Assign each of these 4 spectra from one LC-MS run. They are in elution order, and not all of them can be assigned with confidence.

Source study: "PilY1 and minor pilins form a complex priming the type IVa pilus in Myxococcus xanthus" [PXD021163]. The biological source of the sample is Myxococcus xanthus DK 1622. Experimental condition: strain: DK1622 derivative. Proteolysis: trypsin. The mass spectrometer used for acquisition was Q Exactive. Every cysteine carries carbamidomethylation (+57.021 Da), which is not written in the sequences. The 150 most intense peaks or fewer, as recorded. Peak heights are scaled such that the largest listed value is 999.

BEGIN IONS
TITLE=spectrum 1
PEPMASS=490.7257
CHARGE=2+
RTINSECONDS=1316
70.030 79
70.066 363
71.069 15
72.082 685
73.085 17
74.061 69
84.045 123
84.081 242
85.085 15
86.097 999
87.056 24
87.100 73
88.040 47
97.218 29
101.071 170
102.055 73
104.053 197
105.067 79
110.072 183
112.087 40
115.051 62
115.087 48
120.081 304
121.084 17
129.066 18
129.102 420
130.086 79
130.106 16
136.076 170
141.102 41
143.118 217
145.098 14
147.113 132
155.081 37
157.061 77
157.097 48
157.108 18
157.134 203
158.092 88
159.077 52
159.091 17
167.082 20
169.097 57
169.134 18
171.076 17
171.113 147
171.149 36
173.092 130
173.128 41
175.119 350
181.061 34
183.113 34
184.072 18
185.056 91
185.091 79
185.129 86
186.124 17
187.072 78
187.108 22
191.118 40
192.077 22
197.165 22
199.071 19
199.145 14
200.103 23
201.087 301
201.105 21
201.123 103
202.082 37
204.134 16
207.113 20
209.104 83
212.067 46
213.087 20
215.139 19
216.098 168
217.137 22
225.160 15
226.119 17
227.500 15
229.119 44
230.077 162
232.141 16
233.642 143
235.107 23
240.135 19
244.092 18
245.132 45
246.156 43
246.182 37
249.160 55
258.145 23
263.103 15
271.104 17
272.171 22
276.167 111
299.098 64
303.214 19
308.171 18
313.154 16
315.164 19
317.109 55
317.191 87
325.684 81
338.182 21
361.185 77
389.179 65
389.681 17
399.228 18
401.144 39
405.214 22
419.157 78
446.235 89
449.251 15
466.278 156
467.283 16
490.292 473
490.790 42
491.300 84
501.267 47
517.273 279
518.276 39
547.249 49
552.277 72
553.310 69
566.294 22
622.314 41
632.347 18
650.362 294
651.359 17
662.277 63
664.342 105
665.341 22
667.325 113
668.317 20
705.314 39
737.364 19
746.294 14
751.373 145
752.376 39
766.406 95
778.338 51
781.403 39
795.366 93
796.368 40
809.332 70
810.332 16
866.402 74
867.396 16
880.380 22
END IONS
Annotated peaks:
175.12 → y1
246.16 → y2
317.19 → y3
446.24 → y4
517.27 → y5
664.34 → y6
751.37 → y7
866.40 → y8
230.08 → b2
317.11 → b3
157.11 → y1-H2O
158.09 → y1-NH3
212.07 → b2-H2O
299.10 → b3-H2O
87.06 → a1
202.08 → a2
84.05 → immonium E-H2O
102.06 → immonium E
112.09 → immonium R-NH3
120.08 → immonium F
121.08 → immonium F isotope
518.28 → y5 isotope
665.34 → y6 isotope
752.38 → y7 isotope
Sequence: NN[Deamidated]SFAEAAR
P(correct): 98%

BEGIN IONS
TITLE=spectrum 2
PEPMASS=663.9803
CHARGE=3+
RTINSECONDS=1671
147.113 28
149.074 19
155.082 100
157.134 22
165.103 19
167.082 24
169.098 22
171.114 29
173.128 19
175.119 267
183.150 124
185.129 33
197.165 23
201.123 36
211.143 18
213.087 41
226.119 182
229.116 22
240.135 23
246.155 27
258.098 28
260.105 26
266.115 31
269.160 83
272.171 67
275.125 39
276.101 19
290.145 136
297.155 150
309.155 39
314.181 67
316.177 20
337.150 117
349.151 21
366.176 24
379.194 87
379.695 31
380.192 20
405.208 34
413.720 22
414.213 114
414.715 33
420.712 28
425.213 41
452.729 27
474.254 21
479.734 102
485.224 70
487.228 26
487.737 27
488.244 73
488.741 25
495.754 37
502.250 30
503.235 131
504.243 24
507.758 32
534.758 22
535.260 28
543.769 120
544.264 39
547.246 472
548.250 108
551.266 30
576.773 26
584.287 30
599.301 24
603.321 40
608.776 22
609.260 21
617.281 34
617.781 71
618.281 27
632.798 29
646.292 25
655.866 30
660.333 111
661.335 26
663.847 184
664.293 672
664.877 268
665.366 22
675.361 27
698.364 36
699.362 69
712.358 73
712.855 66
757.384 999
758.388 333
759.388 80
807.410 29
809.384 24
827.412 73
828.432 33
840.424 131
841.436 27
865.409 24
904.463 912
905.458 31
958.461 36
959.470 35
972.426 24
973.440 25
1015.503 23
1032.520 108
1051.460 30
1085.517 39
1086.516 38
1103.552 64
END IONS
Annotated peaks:
175.12 → y1
290.15 → y2
547.25 → y5
660.33 → y6
757.38 → y7
379.19 → y7²⁺
646.29 → y11²⁺
229.12 → b2
366.18 → b3
503.24 → b4
699.36 → b6
827.41 → b7
414.21 → b7²⁺
958.46 → b8
479.73 → b8²⁺
543.77 → b9²⁺
617.28 → b10²⁺
840.42 → y8-CH4SO
349.15 → b3-NH3
485.22 → b4-H2O
405.21 → b7-H2O²⁺
534.76 → b9-H2O²⁺
608.78 → b10-NH3²⁺
201.12 → a2
171.11 → int. IG
183.15 → int. PI-CO
211.14 → int. PI
260.11 → int. QM
275.13 → int. HH
276.10 → int. QM[Oxidation]
584.29 → int. PVQMQ
379.70 → y7²⁺ isotope
414.72 → b7²⁺ isotope
504.24 → b4 isotope
535.26 → b9-H2O²⁺ isotope
548.25 → y5 isotope
661.34 → y6 isotope
758.39 → y7 isotope
759.39 → y7 2nd isotope
959.47 → b8 isotope
Sequence: LN[Deamidated]HHPVQMQM[Oxidation]PIGAEDR
P(correct): 95%

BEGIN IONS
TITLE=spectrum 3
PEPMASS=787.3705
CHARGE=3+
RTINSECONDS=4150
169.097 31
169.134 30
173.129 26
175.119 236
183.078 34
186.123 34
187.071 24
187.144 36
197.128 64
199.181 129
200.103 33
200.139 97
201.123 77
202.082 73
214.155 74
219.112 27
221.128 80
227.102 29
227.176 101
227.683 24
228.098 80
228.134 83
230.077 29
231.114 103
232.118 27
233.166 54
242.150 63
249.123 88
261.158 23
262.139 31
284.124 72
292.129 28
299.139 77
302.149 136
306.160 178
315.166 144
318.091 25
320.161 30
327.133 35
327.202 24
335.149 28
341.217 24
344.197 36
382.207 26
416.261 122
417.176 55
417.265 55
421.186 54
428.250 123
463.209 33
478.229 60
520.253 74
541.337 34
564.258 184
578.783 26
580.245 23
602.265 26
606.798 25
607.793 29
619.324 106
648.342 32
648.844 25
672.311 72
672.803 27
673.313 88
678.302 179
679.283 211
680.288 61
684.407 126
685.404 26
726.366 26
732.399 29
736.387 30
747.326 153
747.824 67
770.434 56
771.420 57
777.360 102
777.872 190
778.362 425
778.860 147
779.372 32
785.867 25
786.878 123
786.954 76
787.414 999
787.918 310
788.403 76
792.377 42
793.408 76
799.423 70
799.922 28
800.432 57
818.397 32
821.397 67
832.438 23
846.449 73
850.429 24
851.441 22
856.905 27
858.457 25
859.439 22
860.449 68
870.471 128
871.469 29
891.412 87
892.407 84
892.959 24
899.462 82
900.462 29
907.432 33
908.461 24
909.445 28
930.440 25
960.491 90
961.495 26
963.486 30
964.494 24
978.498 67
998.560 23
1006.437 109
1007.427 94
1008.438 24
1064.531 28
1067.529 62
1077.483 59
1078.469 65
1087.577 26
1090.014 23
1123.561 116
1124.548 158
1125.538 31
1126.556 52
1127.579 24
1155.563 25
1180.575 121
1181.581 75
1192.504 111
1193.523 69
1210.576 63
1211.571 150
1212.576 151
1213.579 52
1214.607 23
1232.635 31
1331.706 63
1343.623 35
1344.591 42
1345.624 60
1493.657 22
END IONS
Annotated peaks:
175.12 → y1
335.15 → y2
463.21 → y3
564.26 → y4
678.30 → y5
777.36 → y6
891.41 → y7
1006.44 → y8
1077.48 → y9
1192.50 → y10
1493.66 → y13
747.33 → y13²⁺
227.18 → b2
428.25 → b4
541.34 → b5
850.43 → b7-NH3
199.18 → a2
302.15 → int. PGF
315.17 → int. ISN
417.18 → int. PGFN[Deamidated]
478.23 → int. SNIY
747.82 → y13²⁺ isotope
Sequence: IISNIYYPGFN[Deamidated]ADNVNTQCR
P(correct): 40%

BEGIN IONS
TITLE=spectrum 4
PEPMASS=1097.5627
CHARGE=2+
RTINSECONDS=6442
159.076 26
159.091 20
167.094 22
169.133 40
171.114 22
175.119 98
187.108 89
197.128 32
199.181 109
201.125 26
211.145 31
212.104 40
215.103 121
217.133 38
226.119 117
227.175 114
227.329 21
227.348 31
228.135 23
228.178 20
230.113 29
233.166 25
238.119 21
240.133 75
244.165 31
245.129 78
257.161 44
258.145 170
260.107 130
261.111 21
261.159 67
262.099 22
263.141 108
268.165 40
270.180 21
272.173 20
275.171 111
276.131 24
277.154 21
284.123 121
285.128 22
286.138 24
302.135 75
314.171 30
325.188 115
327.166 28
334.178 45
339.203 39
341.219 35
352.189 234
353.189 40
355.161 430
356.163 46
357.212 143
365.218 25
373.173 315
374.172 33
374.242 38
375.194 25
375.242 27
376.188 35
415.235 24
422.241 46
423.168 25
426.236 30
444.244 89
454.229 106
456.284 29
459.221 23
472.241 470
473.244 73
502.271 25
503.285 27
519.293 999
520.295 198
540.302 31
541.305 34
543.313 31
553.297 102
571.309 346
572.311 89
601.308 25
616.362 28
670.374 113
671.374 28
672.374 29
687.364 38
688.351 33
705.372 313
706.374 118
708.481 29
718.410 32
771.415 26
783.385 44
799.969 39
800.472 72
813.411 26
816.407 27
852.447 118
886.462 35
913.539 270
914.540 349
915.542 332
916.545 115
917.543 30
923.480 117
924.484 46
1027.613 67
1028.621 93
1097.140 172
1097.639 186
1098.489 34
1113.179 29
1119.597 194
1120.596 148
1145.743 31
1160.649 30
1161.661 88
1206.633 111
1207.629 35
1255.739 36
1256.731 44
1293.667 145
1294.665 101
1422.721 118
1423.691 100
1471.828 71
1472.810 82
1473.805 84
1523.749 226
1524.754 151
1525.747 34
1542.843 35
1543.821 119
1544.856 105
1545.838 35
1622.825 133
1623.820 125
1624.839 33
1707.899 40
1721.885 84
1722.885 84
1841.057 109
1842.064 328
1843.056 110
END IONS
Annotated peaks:
275.17 → y2
422.24 → y3
519.29 → y4
705.37 → y5
852.45 → y6
923.48 → y7
1119.60 → y9
1206.63 → y10
1293.67 → y11
1422.72 → y12
1523.75 → y13
1622.83 → y14
1721.89 → y15
215.10 → b2
302.14 → b3
373.17 → b4
472.24 → b5
571.31 → b6
670.37 → b7
771.42 → b8
257.16 → y2-H2O
258.15 → y2-NH3
502.27 → y4-NH3
688.35 → y5-NH3
284.12 → b3-H2O
355.16 → b4-H2O
454.23 → b5-H2O
553.30 → b6-H2O
187.11 → a2
444.24 → a5
543.31 → a6
159.08 → int. SA
169.13 → int. PV-CO
171.11 → int. AV
197.13 → int. PV
201.13 → int. VT
217.13 → int. PF-CO
245.13 → int. PF
268.17 → int. PVA
270.18 → int. AVV
357.21 → int. VSAV
415.24 → int. PVAF
159.09 → immonium W
285.13 → b3-H2O isotope
356.16 → b4-H2O isotope
374.17 → b4 isotope
473.24 → b5 isotope
520.30 → y4 isotope
572.31 → b6 isotope
671.37 → b7 isotope
706.37 → y5 isotope
924.48 → y7 isotope
1120.60 → y9 isotope
1207.63 → y10 isotope
1294.67 → y11 isotope
1524.75 → y13 isotope
1525.75 → y13 2nd isotope
1623.82 → y14 isotope
1722.89 → y15 isotope
Sequence: DVSAVVVTESSPVAFWPFQK picked at isotope +1
P(correct): 99%